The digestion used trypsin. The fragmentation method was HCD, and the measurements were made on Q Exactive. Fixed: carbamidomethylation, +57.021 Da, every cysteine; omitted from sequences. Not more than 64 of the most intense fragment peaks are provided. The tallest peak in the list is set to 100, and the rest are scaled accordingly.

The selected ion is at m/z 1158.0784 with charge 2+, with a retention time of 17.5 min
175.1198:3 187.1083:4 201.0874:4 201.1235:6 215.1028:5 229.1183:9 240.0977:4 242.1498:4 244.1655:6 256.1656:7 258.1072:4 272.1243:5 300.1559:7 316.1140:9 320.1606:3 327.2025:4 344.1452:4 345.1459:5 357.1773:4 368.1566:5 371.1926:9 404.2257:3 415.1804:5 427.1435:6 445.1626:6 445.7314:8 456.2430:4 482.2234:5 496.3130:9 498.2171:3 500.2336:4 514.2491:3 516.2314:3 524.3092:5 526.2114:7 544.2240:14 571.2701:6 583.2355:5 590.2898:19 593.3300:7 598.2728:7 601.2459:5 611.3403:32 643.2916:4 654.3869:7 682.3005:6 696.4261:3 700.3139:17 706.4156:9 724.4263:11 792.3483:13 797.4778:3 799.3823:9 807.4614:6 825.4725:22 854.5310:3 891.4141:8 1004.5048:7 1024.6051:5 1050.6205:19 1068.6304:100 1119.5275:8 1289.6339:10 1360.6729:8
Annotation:
175.1198 → y1
201.1235 → b2
404.2257 → y3
590.2898 → y5
792.3483 → y7
891.4141 → y8
1004.5048 → y9
1119.5275 → y10
1289.6339 → y12
1360.6729 → y13
Best hit: LSLQEQQQAGIDIVSDGEQTR
How sure: 0.99
Formula: C95H159N29O38
Calculated monoisotopic mass: 2314.1401 Da
Precursor mass error: +0.9 ppm
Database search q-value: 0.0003